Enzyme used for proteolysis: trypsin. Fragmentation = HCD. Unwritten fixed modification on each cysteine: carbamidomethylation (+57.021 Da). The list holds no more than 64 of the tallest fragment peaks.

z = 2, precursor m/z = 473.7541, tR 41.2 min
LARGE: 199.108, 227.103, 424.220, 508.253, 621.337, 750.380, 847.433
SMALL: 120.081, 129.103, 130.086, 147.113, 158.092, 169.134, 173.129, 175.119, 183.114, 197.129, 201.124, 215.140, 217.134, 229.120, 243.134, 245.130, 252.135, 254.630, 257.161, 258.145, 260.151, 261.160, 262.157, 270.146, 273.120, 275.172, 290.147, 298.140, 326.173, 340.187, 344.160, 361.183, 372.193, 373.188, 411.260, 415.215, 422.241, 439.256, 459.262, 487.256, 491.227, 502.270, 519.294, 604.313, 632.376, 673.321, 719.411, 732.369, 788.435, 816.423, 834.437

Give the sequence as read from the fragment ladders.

The precursor's neutral mass is 945.494 Da, given m/z 473.7541 and charge 2+.

y ions in order from the C-terminus, measured from water plus a proton (19.018):
y1 175.119: +156.101 = R
y2 290.147: +115.028 = a mass that would fit D
y3 361.183: +71.036 = A
y4 508.253: +147.070 = F
y5 621.337: +113.084 = L/I
y6 750.380: +129.043 = E
y7 847.433: +97.053 = P
Spacing between the final y ion and MH+: 99.07 = V

b ladder, read from the N-terminal end, beginning with a proton (1.007):
b2 197.129: +196.122 = a gap, perhaps P + V
b3 326.173: +129.044 = E
b4 439.256: +113.083 = L/I

Combined: VPELFA[115.028]R. These steps give only the mass of each gap. L = Leu or Ile.

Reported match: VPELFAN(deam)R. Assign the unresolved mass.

N(deam) weighs 115.027, for the gap of 115.028.
The whole peptide comes to 945.492 Da, against 945.494 measured.

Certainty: 99%
What each peak is: {"175.119": "y1", "290.147": "y2", "361.183": "y3", "508.253": "y4", "254.630": "y4 2+", "621.337": "y5", "750.380": "y6", "847.433": "y7", "424.220": "y7 2+", "197.129": "b2", "326.173": "b3", "439.256": "b4", "158.092": "y1-NH3", "273.120": "y2-NH3", "344.160": "y3-NH3", "491.227": "y4-NH3", "604.313": "y5-NH3", "732.369": "y6-H2O", "415.215": "y7-H2O 2+", "169.134": "a2", "411.260": "a4", "199.108": "internal PE-CO", "215.140": "internal EL-CO", "227.103": "internal PE", "243.134": "internal EL", "261.160": "internal LF", "340.187": "internal PEL", "487.256": "internal PELF", "673.321": "internal PELFAN(deam)", "120.081": "imm F"}